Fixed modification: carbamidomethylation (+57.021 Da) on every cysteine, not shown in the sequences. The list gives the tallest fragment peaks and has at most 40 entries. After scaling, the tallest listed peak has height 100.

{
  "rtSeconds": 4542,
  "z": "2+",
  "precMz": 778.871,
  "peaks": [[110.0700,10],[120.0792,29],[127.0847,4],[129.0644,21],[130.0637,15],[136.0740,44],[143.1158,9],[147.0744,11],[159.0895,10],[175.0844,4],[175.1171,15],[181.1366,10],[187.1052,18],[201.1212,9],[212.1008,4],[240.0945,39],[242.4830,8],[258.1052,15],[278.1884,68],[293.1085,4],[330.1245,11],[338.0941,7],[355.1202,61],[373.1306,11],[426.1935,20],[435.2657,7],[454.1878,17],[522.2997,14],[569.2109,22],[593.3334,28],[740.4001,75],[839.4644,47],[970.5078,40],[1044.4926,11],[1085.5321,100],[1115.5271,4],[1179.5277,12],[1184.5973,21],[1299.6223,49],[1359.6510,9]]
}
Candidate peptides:
- EQDVDMVFASFIR (confidence 99%)
PTMs: none | Molecular formula: C69H105N17O22S | Theoretical neutral mass: 1555.7341 Da | Explained intensity: 66% | Bond coverage: 10 of 12 | Source protein: Pyruvate kinase PKM (PKM, P14618) | Observed mass: 1555.727 Da | Order not shown by the fragments: E1-Q2, F11-I12
Fragment assignments:
175.1171,y1 +R
435.2657,y3 +FI
522.2997,y4 +S
593.3334,y5 +A
740.4001,y6 +F
839.4644,y7 +V
970.5078,y8 +M
1085.5321,y9 +D
1184.5973,y10 +V
1299.6223,y11 +D
258.1052,b2 +EQ
373.1306,b3 +D
240.0945,b2-H2O
355.1202,b3-H2O
454.1878,b4-H2O
569.2109,b5-H2O
330.1245,int. DVD
120.0792,imm F

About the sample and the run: This one is from Homo sapiens. Experimental condition: strain: HCA2-hTert; material: primary fibroblasts; genotype: wild type; treatment: heavy SILAC labeling (13C6 Arg, 13C6 Lys); time: 4 days of labeling; medium: SILAC MEM with 15% dialyzed FBS; setting: confluent quiescent culture; fraction: 5. How were the ions fragmented? By HCD.